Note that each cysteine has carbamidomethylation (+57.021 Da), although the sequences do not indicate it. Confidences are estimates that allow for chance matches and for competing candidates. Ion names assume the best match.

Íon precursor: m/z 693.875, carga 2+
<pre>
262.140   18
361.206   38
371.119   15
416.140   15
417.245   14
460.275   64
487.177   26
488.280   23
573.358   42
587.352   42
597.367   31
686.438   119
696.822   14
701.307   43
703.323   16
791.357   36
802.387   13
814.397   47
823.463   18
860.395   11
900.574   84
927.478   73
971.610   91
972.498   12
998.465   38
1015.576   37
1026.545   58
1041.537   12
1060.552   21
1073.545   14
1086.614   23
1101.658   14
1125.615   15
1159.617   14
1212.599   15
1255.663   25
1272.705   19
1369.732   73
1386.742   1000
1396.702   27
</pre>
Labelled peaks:
mz,ion
262.140,y2
361.206,y3
416.140,b5
460.275,y4
487.177,b6
573.358,y5
686.438,y6
701.307,b7
814.397,b8
900.574,y7
927.478,b9
971.610,y8
1026.545,b10
1125.615,b11
1255.663,y11-NH3
1272.705,y11
1386.742,parent
Sequence: GGGDEAK(+86.04)LLVVDK (90%)
Intensity explained: 77%; Bond coverage: 8 of 12; Protein match: Na(+)/H(+) exchange regulatory cofactor NHE-RF1 (Nherf1, P70441); Location: 216-228; Taxon: Mus musculus; Measured neutral mass: 1385.735 Da; Order not shown by the fragments: G3-E5, D12-K13

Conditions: Taxonomy: Mus musculus. Sample details: material: kidney. Protein digestion was performed with trypsin. Acquisition instrument: timsTOF Pro. Fragments with a clear isotope pattern were recalculated as singly charged ions.